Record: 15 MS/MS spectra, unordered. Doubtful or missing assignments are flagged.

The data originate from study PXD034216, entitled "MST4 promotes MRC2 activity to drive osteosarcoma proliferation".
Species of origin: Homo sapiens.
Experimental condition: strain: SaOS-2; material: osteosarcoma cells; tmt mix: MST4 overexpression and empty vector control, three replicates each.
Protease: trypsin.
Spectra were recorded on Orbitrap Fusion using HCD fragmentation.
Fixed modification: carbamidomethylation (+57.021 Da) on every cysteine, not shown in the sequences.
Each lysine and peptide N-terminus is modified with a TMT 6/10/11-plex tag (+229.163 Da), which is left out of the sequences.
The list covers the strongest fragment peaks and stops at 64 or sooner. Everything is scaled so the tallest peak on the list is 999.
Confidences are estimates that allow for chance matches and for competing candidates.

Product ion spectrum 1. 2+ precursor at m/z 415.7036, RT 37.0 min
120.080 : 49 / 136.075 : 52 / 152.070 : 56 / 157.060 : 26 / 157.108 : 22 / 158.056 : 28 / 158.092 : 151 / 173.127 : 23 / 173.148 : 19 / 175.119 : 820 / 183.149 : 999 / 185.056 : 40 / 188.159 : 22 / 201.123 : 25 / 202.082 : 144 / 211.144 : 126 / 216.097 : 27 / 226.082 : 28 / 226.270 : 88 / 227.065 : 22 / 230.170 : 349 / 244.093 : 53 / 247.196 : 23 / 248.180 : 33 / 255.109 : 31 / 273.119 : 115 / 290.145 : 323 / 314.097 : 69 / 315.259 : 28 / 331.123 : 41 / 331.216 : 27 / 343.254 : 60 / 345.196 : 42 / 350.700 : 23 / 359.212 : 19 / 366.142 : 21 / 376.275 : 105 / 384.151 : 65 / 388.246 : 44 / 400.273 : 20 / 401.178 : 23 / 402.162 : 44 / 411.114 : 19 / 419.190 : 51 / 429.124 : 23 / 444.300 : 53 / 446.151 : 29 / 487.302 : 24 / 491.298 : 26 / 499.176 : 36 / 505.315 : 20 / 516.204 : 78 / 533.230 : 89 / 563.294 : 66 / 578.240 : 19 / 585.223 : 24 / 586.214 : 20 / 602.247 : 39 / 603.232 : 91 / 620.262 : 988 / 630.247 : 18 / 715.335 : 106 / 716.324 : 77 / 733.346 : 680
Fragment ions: -
ID: none found

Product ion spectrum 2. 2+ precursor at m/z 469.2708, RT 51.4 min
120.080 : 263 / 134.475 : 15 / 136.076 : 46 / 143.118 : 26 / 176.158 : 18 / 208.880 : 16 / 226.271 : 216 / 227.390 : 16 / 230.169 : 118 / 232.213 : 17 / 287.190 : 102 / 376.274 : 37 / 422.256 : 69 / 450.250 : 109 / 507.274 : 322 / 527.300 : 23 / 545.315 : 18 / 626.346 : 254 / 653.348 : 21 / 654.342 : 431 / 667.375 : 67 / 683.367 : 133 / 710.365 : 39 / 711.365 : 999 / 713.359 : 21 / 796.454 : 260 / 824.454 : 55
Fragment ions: -
ID: unknown

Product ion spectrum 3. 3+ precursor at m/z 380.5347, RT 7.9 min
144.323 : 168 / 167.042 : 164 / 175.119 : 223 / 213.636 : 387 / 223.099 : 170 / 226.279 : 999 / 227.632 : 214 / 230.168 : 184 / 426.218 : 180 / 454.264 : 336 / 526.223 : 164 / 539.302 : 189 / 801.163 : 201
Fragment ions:
175.12 y1+ +R
426.22 y3+ +HN
539.30 y4+ +I
454.26 b2+ +SH
227.63 b2++
230.17 intact tag
ID: SHM[Oxidation]IHNR
Estimated probability: 70%

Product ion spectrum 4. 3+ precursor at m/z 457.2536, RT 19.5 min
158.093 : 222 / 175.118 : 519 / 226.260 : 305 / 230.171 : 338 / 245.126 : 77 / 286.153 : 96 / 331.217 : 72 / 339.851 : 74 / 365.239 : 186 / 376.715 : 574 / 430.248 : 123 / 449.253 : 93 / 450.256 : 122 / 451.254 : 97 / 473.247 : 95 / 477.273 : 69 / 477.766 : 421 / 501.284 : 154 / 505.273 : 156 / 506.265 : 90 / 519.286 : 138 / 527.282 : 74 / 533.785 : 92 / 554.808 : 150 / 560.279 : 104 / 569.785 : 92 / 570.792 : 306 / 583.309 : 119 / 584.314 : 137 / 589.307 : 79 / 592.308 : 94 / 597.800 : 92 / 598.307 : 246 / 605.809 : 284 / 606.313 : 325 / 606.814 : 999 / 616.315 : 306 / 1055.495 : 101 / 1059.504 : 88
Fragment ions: -
ID: none found

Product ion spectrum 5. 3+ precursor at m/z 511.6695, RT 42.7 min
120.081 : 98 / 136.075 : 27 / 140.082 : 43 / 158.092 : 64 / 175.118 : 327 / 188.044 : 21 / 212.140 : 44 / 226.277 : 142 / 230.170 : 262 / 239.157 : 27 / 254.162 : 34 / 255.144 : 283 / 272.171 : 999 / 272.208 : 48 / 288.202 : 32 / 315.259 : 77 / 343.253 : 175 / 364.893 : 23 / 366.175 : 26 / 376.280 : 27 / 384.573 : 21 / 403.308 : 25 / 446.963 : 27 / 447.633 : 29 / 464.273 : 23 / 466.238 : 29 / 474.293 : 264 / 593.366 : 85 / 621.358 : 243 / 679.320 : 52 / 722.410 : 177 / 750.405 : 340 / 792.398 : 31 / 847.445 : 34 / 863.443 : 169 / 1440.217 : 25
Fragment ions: -
ID: no peptide assigned

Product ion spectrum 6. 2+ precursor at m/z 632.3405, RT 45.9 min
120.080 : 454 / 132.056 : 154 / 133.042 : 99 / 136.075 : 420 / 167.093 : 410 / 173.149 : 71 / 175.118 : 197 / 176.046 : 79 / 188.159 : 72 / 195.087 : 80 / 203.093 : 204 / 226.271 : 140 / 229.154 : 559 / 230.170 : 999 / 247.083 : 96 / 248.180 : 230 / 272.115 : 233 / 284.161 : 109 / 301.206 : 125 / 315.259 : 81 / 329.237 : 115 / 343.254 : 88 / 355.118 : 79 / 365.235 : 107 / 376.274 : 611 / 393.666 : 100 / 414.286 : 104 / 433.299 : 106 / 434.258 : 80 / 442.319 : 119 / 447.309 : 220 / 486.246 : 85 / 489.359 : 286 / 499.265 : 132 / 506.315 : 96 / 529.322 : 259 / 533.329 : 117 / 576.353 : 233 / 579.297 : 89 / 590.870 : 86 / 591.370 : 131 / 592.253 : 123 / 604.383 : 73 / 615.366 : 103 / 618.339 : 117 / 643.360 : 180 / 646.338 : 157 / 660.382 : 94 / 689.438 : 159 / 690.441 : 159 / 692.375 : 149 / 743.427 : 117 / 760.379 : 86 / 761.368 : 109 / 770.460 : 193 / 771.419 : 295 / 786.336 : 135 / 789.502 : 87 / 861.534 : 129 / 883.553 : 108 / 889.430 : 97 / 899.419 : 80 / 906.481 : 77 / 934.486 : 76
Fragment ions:
229.15 y2+ +PL
301.21 b1+ +A
414.29 b2+ +I
529.32 b3+ +D
643.36 b4+ +N
771.42 b5+ +Q
934.49 b6+ +Y
615.37 a4+
743.43 a5+
906.48 a6+
136.08 imm Y
230.17 intact tag
ID: AIDNQYTPL
Estimated probability: 80%

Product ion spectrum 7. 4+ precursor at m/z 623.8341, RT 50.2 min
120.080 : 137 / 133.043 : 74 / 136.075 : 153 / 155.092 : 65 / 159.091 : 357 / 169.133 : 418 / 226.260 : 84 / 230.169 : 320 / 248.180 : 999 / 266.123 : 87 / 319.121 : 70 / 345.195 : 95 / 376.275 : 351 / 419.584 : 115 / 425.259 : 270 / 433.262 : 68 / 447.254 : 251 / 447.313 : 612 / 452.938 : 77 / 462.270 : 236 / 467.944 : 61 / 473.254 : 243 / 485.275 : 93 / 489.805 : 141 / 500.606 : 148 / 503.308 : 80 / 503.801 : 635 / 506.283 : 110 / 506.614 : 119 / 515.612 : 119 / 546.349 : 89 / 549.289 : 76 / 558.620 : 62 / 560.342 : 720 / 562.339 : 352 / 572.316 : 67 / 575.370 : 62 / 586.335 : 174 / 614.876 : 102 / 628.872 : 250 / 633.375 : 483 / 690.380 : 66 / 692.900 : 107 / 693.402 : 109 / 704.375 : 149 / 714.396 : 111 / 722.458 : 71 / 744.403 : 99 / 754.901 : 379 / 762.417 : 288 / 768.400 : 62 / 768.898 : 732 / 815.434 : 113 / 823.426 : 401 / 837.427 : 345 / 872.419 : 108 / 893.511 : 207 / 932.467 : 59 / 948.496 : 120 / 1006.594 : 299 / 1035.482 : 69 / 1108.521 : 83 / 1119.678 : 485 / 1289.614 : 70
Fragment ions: -
ID: unidentified

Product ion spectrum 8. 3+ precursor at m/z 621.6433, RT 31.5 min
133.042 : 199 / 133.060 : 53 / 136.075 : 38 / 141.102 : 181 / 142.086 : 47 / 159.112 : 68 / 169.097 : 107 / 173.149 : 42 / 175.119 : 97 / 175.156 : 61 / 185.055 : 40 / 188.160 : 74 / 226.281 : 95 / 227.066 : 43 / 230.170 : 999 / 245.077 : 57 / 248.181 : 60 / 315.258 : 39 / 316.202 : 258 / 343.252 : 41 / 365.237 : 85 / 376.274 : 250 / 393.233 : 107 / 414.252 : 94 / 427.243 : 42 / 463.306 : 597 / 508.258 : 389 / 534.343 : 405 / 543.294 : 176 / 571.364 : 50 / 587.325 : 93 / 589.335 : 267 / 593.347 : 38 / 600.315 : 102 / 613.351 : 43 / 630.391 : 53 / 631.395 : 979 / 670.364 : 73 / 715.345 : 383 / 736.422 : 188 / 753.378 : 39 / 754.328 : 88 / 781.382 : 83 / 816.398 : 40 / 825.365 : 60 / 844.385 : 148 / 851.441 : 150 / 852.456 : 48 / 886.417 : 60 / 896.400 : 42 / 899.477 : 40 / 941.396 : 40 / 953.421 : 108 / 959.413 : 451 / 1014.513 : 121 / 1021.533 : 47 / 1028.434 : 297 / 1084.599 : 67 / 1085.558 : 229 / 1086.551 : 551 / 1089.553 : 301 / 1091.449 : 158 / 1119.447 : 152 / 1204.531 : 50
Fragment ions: -
ID: none found

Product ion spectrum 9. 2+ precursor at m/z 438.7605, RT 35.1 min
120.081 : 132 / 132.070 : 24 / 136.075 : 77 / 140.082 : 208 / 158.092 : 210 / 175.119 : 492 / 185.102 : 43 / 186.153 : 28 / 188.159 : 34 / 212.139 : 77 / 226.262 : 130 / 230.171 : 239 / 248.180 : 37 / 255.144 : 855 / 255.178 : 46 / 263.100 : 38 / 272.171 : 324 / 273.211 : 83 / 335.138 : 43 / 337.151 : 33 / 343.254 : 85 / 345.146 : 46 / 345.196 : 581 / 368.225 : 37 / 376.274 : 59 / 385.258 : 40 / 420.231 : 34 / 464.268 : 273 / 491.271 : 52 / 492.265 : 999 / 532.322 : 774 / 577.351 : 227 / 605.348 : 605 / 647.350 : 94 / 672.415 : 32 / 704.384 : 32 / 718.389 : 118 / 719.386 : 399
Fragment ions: -
ID: no confident match

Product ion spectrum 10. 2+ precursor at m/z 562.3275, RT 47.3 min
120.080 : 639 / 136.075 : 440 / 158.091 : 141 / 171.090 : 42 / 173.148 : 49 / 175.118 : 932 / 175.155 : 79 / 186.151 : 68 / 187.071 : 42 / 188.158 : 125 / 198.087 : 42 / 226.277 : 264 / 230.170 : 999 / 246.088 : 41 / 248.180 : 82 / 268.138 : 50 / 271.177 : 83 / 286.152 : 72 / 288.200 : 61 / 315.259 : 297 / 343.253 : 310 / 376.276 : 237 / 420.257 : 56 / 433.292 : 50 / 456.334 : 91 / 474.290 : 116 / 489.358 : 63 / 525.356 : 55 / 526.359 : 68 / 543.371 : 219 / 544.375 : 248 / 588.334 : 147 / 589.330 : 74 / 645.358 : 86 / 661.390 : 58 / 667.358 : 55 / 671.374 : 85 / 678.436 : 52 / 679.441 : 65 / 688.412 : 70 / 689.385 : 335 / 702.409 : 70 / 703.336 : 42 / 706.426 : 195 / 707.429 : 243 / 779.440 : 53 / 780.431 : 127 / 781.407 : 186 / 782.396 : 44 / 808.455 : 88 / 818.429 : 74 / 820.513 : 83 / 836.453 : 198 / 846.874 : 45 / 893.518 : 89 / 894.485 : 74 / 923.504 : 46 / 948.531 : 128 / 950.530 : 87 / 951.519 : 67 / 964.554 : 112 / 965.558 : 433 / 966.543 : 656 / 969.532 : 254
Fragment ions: -
ID: none found

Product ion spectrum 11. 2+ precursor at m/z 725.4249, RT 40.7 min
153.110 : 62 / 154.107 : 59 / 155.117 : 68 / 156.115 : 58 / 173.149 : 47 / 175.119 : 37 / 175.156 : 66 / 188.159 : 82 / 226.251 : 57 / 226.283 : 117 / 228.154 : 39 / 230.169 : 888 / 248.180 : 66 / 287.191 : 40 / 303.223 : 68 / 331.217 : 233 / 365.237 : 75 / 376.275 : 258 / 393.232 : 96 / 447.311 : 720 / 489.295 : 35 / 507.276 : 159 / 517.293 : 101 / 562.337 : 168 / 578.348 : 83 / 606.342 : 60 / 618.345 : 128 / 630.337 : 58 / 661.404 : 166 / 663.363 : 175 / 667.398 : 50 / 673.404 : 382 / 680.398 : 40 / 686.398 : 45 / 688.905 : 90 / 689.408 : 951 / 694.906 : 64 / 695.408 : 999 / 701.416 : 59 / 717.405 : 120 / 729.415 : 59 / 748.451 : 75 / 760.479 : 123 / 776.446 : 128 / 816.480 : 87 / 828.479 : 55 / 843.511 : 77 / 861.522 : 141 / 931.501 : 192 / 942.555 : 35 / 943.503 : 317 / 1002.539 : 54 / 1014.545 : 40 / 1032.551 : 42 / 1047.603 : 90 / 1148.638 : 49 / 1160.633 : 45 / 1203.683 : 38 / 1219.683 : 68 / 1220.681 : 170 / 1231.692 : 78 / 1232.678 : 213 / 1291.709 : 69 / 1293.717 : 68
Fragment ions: -
ID: unassigned

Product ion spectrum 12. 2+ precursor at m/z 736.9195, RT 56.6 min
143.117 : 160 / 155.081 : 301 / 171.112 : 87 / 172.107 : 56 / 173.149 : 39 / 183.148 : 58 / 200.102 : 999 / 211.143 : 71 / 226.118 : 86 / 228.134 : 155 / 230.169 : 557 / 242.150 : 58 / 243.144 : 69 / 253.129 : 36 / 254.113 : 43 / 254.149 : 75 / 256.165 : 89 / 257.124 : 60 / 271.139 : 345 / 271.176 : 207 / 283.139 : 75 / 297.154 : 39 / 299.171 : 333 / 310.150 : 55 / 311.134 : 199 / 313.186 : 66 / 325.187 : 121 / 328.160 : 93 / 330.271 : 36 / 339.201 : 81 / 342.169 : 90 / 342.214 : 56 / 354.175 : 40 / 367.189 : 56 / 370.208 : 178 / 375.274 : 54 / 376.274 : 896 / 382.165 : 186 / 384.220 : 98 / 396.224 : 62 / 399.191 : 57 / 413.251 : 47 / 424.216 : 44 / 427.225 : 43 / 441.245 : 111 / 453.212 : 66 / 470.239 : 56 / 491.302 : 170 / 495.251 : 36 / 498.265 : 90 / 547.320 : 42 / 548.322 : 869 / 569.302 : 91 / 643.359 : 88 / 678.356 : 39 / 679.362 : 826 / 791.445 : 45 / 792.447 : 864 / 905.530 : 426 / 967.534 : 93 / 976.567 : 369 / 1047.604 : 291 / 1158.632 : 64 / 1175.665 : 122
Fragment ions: -
ID: unidentified

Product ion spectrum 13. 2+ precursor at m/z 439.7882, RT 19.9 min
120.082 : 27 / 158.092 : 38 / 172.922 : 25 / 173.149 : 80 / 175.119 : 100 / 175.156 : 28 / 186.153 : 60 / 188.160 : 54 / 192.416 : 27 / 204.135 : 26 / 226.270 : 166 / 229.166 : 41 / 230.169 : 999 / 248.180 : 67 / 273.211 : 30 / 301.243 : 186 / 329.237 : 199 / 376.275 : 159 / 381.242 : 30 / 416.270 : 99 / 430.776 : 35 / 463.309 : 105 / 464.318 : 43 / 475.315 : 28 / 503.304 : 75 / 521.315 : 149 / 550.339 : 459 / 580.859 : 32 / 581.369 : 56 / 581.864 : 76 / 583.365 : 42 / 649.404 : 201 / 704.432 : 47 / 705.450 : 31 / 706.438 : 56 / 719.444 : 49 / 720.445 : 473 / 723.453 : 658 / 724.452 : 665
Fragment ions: -
ID: no reliable match

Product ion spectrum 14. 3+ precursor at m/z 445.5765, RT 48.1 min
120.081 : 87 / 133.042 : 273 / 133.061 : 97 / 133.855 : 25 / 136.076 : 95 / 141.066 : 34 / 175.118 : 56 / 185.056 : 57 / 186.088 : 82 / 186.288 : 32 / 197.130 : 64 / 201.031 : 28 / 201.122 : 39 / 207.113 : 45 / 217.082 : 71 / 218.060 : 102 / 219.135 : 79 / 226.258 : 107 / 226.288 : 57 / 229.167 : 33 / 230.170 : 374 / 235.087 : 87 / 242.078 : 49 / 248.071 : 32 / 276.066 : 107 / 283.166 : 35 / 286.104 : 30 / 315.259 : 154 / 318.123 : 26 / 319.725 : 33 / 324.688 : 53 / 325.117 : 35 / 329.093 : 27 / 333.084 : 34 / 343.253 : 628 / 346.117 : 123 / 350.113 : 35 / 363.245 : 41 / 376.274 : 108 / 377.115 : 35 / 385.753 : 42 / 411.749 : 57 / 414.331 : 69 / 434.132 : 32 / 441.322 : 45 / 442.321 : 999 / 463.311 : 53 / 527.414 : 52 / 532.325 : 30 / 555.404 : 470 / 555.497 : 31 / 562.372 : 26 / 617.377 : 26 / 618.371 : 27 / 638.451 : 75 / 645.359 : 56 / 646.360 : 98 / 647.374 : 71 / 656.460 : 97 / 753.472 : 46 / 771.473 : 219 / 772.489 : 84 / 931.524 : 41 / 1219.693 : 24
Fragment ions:
219.14 y2+ +LS
343.25 b1+ +I
442.32 b2+ +V
555.40 b3+ +I
656.46 b4+ +T
771.47 b5+ +D
931.52 b6+ +C
201.12 y2-H2O+
638.45 b4-H2O+
753.47 b5-H2O+
315.26 a1+
414.33 a2+
527.41 a3+
186.09 internal GQ
217.08 internal TD
218.06 internal CG
248.07 internal DC-CO
276.07 internal DC
333.08 internal DCG
346.12 internal CGQ
434.13 internal TDCG
133.04 imm C(cam)
230.17 intact tag
ID: IVITDCGQLS
Estimated probability: 85%

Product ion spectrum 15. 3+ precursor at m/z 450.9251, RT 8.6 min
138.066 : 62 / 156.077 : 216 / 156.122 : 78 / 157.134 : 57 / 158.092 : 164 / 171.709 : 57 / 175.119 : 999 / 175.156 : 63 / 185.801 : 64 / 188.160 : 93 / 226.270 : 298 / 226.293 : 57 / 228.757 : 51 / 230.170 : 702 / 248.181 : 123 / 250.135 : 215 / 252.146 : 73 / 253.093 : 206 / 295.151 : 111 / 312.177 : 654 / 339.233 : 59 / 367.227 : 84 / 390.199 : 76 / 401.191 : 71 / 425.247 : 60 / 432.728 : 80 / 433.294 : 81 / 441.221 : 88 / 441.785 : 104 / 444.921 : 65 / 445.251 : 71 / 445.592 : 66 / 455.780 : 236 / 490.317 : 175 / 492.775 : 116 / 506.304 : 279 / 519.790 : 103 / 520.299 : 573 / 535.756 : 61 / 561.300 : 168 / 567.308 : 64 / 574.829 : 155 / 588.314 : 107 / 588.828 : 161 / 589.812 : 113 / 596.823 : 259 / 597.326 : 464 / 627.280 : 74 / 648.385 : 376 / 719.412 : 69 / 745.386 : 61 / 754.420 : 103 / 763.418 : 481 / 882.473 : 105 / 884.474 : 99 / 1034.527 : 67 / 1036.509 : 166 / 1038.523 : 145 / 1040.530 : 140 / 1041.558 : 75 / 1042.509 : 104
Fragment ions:
175.12 y1+ +R
312.18 y2+ +H
441.22 y3+ +E
627.28 y5+ +GE
492.78 y6++ +K
367.23 b1+ +H
455.78 b4++ +KGE
520.30 b5++ +E
588.83 b6++ +H
158.09 y1-NH3+
295.15 y2-NH3+
339.23 a1+
444.92 precursor-H2O+++
445.25 precursor-NH3+++
230.17 intact tag
ID: HKGEEHR
Estimated probability: 80%